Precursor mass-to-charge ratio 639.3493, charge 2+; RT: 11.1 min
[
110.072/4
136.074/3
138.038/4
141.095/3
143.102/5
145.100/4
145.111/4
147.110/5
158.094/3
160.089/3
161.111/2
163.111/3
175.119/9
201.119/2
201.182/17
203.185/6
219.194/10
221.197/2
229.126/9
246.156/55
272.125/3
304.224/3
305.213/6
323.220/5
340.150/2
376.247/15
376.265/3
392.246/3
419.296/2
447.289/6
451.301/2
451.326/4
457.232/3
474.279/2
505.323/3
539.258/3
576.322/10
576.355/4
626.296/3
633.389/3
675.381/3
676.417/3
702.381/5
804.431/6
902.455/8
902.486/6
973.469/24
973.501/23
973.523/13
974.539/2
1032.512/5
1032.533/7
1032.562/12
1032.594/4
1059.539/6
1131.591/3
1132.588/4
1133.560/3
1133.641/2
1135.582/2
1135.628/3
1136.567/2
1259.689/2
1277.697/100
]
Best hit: (itraq8)-AAEVELDAR [0.99]
Formula: C47[13C]7H92N15[15N]O19
Calculated monoisotopic mass: 1276.6930 Da
Intensity explained: 51%
Backbone bonds with an ion: 6 of 8
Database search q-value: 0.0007
Observed mass: 1276.684 Da
Order taken from the database: V4-E5, L6-D7
Marked peaks: y1-NH3 158.094, y1 175.119, y2-NH3 229.126, y2 246.156, whole tag 305.213, b1 376.247, a2 419.296, b2 447.289, y4-NH3 457.232, b3 576.322, y6 702.381, b5 804.431, y8 902.455, b7 1032.562, parent 1277.697

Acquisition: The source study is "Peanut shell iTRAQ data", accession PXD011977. Organism(s): Arachis hypogaea. The sample was digested using trypsin. Instrument used: TripleTOF 5600.